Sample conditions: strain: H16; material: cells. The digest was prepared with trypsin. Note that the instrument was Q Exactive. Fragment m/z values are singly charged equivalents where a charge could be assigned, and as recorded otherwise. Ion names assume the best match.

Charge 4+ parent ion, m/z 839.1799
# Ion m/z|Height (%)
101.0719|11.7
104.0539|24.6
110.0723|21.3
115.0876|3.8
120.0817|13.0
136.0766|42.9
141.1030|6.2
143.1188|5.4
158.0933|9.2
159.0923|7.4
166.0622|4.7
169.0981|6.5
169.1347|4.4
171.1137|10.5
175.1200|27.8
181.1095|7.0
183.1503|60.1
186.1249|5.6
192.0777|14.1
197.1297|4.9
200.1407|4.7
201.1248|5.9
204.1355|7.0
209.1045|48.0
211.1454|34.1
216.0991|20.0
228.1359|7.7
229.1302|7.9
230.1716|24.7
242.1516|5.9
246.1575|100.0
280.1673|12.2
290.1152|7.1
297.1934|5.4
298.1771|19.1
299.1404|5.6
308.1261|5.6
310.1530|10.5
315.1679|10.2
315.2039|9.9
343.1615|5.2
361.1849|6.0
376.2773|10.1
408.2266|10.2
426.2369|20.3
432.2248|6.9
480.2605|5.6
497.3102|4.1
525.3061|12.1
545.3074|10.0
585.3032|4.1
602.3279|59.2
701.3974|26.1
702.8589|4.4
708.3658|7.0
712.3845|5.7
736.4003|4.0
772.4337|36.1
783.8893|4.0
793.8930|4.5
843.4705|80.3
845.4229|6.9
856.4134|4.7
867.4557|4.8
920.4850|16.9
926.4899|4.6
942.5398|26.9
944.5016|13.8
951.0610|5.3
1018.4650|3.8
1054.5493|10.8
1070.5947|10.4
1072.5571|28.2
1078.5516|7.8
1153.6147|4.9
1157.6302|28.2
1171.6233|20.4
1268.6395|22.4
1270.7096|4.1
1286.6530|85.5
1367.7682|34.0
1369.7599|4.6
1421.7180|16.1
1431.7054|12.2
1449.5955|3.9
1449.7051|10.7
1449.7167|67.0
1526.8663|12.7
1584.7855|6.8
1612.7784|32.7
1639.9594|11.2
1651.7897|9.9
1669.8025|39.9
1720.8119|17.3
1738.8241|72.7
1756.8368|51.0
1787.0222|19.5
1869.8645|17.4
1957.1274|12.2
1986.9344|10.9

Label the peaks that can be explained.
175.12 (y1 +R); 246.16 (y2 +A); 361.18 (y3 +D); 432.22 (y4 +A); 545.31 (y5 +L); 602.33 (y6 +G); 701.40 (y7 +V); 772.43 (y8 +A); 843.47 (y9 +A); 942.54 (y10 +V); 1070.59 (y11 +Q); 1157.63 (y12 +S); 1270.71 (y13 +I); 1367.77 (y14 +P); 209.10 (b2 +AH); 310.15 (b3 +T); 480.26 (b5 +GL); 708.37 (b7 +LD); 845.42 (b8 +H); 944.50 (b9 +V); 1072.56 (b10 +Q); 1171.62 (b11 +V); 1286.65 (b12 +D); 1449.72 (b13 +Y); 1612.78 (b14 +Y); 1669.80 (b15 +G); 1756.84 (b16 +S); 1986.93 (b18 +MV); 158.09 (y1-NH3); 229.13 (y2-NH3); 585.30 (y6-NH3); 926.49 (b9-H2O); 1054.55 (b10-H2O); 1153.61 (b11-H2O); 1268.64 (b12-H2O); 1431.71 (b13-H2O); 1651.79 (b15-H2O); 1738.82 (b16-H2O); 1869.86 (b17-H2O); 181.11 (a2); 1421.72 (a13); 1584.79 (a14); 143.12 (GL-CO internal); 169.13 (VP-CO internal); 171.11 (GL internal); 183.15 (PI-CO internal); 197.13 (VP internal); 200.14 (VQ-CO internal); 201.12 (IS internal); 211.15 (PI internal); 216.10 (SQ internal); 228.14 (VQ internal); 242.15 (VAA internal); 280.17 (PIS-H2O internal); 290.12 (YGS-H2O internal); 298.18 (PIS internal); 308.13 (YGS internal); 315.17 (SQV internal); 343.16 (QVD internal); 426.24 (PISQ internal); 525.31 (PISQV internal); 101.07 (immonium Q); 104.05 (immonium M); 110.07 (immonium H); 136.08 (immonium Y)

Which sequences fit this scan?
1. AHTGLLDHVQVDYYGSMVPISQVAAVGLADAR (99%)